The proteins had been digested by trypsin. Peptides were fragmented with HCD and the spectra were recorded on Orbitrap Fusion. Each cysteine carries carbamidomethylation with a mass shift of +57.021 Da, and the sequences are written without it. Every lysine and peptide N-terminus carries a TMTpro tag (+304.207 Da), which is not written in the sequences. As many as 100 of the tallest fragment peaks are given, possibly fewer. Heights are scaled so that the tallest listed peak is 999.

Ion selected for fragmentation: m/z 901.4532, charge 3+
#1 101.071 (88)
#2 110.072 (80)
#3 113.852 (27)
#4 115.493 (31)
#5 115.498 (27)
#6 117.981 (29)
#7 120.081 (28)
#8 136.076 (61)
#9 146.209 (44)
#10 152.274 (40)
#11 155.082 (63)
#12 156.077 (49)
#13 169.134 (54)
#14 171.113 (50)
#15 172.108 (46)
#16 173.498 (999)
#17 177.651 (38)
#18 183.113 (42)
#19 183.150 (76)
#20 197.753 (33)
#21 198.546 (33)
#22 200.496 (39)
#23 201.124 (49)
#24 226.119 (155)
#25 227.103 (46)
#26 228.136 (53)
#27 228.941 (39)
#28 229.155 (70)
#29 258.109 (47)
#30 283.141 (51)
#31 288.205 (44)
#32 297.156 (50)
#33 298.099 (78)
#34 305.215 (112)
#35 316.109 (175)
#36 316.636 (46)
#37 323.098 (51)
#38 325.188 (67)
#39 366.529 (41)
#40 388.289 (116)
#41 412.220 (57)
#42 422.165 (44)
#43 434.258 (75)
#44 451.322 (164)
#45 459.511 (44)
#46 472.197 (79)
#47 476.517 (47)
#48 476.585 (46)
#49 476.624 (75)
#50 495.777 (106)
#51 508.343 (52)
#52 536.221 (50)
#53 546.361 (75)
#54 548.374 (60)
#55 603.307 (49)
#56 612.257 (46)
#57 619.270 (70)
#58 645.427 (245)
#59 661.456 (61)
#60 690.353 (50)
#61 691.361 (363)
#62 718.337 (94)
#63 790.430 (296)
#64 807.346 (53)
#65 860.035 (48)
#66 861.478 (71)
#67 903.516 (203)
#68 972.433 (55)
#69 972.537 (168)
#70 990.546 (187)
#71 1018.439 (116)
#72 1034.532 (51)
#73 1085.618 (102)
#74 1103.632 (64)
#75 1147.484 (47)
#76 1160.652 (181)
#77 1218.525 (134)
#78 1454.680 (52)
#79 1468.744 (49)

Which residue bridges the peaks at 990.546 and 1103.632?
The two peaks differ by 113.086; this matches leucine or isoleucine (L/I), residue mass 113.084.

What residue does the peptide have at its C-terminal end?
Histidine, H.

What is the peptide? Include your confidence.
#1 EEQVISLGPQVAEGENVFGVCH, confident, 99%

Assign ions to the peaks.
156.08: y1+
316.11: y2+
472.20: y4+
619.27: y5+
718.34: y6+
1018.44: y9+
1147.48: y10+
1218.53: y11+
434.26: b1+
691.36: b3+
790.43: b4+
903.52: b5+
990.55: b6+
1103.63: b7+
1160.65: b8+
298.10: y2-H2O+
972.54: b6-H2O+
1085.62: b7-H2O+
258.11: AEG internal
283.14: GPQ internal
325.19: PQV internal
101.07: immonium Q
110.07: immonium H
120.08: immonium F
305.22: tag ion

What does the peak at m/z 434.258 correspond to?
The peak at m/z 434.258 is b1+: the first residue (E), charge 1+.

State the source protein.
Small ribosomal subunit protein uS11 (Rps14, P62264), residues 11 to 32.